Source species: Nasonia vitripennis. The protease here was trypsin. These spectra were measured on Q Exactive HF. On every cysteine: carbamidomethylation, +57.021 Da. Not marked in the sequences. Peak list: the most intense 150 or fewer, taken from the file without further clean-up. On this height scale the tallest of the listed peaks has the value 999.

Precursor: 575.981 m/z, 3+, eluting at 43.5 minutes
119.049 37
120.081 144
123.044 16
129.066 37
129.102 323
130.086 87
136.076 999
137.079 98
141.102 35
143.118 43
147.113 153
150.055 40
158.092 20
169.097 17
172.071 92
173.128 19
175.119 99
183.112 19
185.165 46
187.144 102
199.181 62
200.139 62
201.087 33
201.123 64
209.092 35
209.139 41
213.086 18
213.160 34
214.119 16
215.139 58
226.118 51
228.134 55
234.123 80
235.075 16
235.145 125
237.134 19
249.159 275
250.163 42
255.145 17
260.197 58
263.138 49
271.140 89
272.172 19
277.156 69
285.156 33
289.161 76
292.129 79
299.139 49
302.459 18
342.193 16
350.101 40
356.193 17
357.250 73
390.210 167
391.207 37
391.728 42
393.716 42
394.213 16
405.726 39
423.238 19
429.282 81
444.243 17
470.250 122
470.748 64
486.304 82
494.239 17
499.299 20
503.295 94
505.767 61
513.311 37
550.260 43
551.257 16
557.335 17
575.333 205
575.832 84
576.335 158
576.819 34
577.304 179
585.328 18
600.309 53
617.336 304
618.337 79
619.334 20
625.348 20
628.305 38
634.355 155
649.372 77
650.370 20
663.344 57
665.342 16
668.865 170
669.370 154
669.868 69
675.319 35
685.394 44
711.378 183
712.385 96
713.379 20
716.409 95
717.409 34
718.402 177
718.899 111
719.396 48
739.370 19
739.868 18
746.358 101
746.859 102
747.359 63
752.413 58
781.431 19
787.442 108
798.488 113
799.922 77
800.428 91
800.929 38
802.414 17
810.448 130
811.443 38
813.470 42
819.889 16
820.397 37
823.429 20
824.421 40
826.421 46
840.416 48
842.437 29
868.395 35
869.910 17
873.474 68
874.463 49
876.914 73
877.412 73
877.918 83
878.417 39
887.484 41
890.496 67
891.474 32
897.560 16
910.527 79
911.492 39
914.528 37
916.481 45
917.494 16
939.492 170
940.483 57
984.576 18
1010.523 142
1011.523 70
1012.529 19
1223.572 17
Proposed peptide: VTDRAPAVEAVNLTGGR
ID confidence: 99%
Mods: none | Formula: C72H124N24O25 | Intensity explained: 27% | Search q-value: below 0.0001 | Protein: Microtubule-actin cross-linking factor 1 (A0A7M7Q4I4) | Position in protein: 1240-1256 | Organism: Nasonia vitripennis | Measured neutral mass: 1724.921 Da | Order not fixed by the main ion series: V1-T2, D3-A7
Identified fragments: 158.092 (y_1-NH3), 173.128 (a_2), 175.119 (y_1), 183.112 (b_2-H2O), 201.123 (b_2), 285.156 (internal-AVN), 289.161 (y_3), 356.193 (b_7++), 390.210 (y_4), 405.726 (b_8++), 470.250 (b_9++), 470.748 (b_9++ iso1), 503.295 (y_5), 505.767 (b_10++), 600.309 (y_6-NH3), 617.336 (y_6), 618.337 (y_6 iso1), 668.865 (b_13++), 669.370 (b_13++ iso1), 669.868 (b_13++ iso2), 711.378 (b_7), 712.385 (b_7 iso1), 716.409 (y_7), 717.409 (y_7 iso1), 787.442 (y_8), 810.448 (b_8), 911.492 (a_9), 916.481 (y_9), 939.492 (b_9), 1010.523 (b_10), 1011.523 (b_10 iso1), 1012.529 (b_10 iso2)